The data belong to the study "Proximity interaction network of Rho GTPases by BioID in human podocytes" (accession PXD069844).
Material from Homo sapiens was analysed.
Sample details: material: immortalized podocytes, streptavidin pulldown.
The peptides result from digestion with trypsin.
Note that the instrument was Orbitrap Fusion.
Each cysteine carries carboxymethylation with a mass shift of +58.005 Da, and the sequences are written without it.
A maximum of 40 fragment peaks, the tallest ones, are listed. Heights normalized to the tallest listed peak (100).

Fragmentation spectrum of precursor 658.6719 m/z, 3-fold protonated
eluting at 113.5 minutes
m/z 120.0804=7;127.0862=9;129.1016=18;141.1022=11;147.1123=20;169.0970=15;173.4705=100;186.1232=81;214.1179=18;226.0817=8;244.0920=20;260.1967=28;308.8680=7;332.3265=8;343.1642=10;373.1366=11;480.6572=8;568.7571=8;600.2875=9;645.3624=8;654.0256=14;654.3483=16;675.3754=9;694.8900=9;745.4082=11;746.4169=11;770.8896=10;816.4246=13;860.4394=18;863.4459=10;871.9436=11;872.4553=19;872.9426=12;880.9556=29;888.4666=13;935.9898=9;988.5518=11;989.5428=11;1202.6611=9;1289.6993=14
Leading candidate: NVENEVSTLKDQLEDLK
Reliability: firm, 99%
Runners-up: none
Mods: none | Molecular formula: C83H140N22O33 | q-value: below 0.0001 | Source protein: Rho-associated protein kinase 1 (ROCK1, Q13464) | Observed mass: 1972.994 Da | Order not shown by the fragments: N1-V2, N4-E5, T8-K10, Q12-D15
Peak annotations:
ion	m/z
a2	186.12
y15++	880.96
y2	260.20
int EN	244.09
y1	147.11
b2	214.12
y1-H2O	129.10
y7	860.44
y11	1289.70
y14++	816.42
int ENE	373.14
y15-H2O++	871.94
y6	745.41
b3	343.16
y10	1202.66
y12++	694.89
int EN-H2O	226.08
y11++	645.36